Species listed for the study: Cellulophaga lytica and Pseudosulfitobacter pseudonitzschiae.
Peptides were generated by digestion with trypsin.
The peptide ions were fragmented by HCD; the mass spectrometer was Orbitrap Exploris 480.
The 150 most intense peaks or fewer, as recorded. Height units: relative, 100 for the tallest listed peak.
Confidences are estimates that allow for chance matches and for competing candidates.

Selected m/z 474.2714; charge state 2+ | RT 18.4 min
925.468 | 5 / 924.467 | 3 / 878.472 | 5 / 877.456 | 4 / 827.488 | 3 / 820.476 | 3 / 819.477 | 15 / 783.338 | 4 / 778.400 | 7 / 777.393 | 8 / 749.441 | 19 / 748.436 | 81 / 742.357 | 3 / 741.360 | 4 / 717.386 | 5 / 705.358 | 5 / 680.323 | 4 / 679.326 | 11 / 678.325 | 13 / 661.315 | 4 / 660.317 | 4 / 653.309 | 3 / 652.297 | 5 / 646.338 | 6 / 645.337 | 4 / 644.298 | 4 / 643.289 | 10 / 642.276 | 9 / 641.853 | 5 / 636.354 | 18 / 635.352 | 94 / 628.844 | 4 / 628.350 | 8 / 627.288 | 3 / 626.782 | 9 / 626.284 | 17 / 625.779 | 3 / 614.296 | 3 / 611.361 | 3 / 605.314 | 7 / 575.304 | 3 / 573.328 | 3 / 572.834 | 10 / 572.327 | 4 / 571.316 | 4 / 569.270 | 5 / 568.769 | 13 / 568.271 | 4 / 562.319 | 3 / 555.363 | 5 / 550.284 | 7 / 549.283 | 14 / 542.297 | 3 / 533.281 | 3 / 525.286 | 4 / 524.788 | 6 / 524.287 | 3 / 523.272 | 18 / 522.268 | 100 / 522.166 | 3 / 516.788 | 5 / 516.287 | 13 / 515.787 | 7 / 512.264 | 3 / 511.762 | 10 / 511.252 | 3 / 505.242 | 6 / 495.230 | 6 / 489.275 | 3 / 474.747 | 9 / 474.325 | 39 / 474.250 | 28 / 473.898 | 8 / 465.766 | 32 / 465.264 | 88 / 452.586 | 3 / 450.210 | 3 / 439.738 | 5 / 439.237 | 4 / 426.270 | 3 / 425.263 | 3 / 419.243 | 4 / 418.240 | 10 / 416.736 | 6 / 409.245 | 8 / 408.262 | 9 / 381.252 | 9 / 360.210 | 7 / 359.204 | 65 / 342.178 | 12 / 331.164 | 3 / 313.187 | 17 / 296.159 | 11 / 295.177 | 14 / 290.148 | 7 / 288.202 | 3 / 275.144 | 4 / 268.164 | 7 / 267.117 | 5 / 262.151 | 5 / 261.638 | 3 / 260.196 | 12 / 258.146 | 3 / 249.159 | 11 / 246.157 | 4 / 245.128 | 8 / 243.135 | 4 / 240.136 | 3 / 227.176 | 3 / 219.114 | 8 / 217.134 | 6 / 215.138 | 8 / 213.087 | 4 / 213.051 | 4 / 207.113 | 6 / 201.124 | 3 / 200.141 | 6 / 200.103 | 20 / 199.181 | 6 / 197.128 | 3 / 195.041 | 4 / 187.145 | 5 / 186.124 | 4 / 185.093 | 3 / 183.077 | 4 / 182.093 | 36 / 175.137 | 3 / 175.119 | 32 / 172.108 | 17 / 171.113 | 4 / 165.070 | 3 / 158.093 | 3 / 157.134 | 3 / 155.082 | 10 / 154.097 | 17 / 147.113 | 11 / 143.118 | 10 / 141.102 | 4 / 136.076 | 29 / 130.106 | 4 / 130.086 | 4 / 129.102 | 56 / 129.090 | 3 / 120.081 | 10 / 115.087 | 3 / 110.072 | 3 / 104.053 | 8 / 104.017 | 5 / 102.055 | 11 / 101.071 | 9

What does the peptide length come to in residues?
8 residues long.

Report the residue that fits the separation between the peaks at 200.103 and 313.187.
Gap: 113.084 | Match: leucine or isoleucine (L/I) | Residue mass: 113.084

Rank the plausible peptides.
QAIIYPSR (prob. 0.99)

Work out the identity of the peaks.
101.071	a1
136.076	immonium Y
158.093	y1-NH3
172.108	a2
175.119	y1
182.093	b2-H2O
183.077	b2-NH3
185.093	int(PS)
199.181	int(II-CO)
200.103	b2
227.176	int(II)
245.128	y2-NH3
261.638	y4²⁺
262.151	y2
295.177	b3-H2O
296.159	b3-NH3
313.187	b3
342.178	y3-NH3
359.204	y3
360.210	y3+i
408.262	b4-H2O
409.245	b4-NH3
465.264	precursor-H2O²⁺
465.766	precursor-H2O²⁺+i
505.242	y4-NH3
522.268	y4
523.272	y4+i
635.352	y5
636.354	y5+i
748.436	y6
749.441	y6+i
819.477	y7
820.476	y7+i

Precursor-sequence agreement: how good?
The theoretical value, m/z 474.2691, yields a relative error of +4.9 ppm.